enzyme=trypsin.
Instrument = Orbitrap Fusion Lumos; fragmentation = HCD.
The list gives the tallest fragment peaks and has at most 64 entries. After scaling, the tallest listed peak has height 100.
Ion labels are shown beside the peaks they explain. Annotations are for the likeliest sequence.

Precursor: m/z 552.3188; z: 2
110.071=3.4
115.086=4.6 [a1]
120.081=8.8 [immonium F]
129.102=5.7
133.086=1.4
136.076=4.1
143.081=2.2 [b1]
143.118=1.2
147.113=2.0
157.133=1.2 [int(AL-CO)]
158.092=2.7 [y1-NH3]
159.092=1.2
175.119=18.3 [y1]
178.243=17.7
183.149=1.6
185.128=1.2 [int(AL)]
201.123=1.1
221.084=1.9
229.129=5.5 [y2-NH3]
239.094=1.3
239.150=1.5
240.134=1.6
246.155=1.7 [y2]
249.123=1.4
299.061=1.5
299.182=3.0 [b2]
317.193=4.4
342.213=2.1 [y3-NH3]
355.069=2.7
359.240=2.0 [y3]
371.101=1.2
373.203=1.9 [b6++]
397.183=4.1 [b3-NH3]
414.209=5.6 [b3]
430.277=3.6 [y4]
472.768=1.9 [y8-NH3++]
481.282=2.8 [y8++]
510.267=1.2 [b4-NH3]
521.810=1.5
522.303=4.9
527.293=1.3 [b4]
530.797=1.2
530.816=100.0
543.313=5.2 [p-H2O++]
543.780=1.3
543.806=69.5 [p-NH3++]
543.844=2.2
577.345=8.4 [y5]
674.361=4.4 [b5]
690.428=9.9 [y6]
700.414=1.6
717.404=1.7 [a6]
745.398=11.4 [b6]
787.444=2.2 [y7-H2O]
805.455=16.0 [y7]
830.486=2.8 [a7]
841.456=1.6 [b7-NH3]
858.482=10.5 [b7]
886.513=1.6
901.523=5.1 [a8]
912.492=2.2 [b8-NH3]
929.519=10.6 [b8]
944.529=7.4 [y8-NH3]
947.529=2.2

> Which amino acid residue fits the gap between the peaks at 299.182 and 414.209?
A gap of 115.027 fits aspartate (D), residue mass 115.027.

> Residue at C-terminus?
It is arginine (R).

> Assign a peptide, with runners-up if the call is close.
[Carbamyl]-VRDLFALAR
Probability correct: 0.85

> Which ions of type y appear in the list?
y1, y2, y3, y4, y5, y6, y7 and y8.

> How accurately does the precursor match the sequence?
Theoretical m/z 552.3196; mass error -1.5 ppm.

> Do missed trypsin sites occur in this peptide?
1 missed: after R2.

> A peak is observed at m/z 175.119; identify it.
m/z 175.119: y1, the last residue (R), charge 1+.